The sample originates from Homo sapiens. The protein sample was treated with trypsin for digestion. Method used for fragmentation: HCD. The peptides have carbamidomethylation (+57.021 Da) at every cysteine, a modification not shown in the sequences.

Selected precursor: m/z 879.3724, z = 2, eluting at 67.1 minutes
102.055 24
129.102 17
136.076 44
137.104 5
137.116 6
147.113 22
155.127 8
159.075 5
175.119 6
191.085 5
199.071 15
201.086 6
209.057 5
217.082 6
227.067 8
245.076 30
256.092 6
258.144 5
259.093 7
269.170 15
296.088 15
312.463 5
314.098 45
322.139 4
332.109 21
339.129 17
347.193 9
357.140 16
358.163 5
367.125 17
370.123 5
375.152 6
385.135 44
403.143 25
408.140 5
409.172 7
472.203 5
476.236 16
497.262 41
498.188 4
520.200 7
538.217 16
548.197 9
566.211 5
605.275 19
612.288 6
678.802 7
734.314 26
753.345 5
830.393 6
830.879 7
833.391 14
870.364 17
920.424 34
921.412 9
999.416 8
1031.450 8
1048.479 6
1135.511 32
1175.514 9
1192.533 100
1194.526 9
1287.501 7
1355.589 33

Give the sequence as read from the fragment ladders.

Neutral mass 1756.730 Da (precursor m/z 879.3724, 2+).

Take water plus a proton (19.018) as the start and read the y series from the C-terminus:
y1 147.113: +128.095 = K
y3 347.193: +200.080 = possibly A + E
y4 476.236: +129.043 = E
y5 605.275: +129.039 = perhaps E
y6 734.314: +129.039 = E
y7 833.391: +99.077 = V
y8 920.424: +87.033 = S
y9 1048.479: +128.055 = Q
y10 1135.511: +87.032 = S
y11 1192.533: +57.022 = G
y12 1355.589: +163.056 = Y
Subtract the last y ion from the whole peptide (MH+): 402.15 = a gap that this step does not resolve

Take a proton (1.007) as the start and read the b series from the N-terminus:
b2 245.076: +244.069 = possibly D + E, or M(+15.99) + P
b3 332.109: +87.033 = S
b4 403.143: +71.034 = A
b5 566.211: +163.068 = Y

What the steps support is (244.069 Da)SAYGSQSVE(129.039 Da)E(200.080 Da)K; they leave the rest open.

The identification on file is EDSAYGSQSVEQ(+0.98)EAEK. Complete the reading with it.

244.069 Da is ED, whose residues add up to 244.070.
129.039 Da is Q(+0.98), whose residues add up to 129.043.
200.080 Da is AE, whose residues add up to 200.080.
The peptide's calculated mass is 1756.728 Da.

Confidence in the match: 99%
Peak annotations: 1192.533 y11, 314.098 b3-H2O, 136.076 imm Y, 385.135 b4-H2O, 920.424 y8, 1355.589 y12, 1135.511 y10, 245.076 b2, 734.314 y6, 403.143 b4, 102.055 a1, 147.113 y1, 332.109 b3, 605.275 y5, 129.102 y1-H2O, 870.364 parent-H2O 2+, 538.217 a5, 476.236 y4, 833.391 y7, 347.193 y3, 548.197 b5-H2O, 1175.514 y11-NH3, 227.067 b2-H2O, 1031.450 y9-NH3, 259.093 int EQ(+0.98), 1048.479 y9, 217.082 a2, 201.086 int EA, 375.152 a4, 258.144 y2-H2O, 358.163 int VEQ(+0.98), 566.211 b5, 159.075 int SA, 322.139 int SAY